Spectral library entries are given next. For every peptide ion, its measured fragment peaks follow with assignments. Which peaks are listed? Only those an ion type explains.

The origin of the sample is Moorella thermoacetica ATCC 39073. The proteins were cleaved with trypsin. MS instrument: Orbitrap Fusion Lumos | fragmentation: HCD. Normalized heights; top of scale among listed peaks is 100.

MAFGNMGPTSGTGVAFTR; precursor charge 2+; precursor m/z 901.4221
120.081 : 25 [imm(F)]
175.090 : 13 [a2]
175.119 : 36 [y1]
203.084 : 11 [b2]
259.139 : 8 [y2-NH3]
319.140 : 17 [int(FGN)]
494.274 : 12 [y4]
504.191 : 9 [b5-NH3]
650.369 : 15 [y6]
808.434 : 28 [y8]
895.473 : 26 [y9]
1093.563 : 58 [y11]
1133.563 : 8 [y12-NH3]
1150.582 : 100 [y12]
1281.640 : 26 [y13]
1452.715 : 11 [y15]
Match confidence: 0.99